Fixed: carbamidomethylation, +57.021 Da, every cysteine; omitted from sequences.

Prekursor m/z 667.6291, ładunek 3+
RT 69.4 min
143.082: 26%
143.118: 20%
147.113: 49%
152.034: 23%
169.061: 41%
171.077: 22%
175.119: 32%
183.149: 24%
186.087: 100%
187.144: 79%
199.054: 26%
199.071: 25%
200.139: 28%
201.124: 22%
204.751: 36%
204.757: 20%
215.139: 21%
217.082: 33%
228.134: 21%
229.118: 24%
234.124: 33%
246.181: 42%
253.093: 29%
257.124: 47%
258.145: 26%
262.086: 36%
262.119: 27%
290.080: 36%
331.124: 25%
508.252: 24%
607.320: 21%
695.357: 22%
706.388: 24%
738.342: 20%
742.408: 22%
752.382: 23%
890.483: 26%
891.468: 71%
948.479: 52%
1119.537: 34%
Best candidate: CEFNDHEAFVEVYDVK
Match confidence: likely, 65%
Neutral mass: 1999.865 Da
Fragment matches: 147.113 y1+ | 246.181 y2+ | 752.382 y6+ | 290.080 b2+ | 262.086 a2+

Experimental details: Proteins were subjected to digestion with trypsin. The instrument was Q Exactive.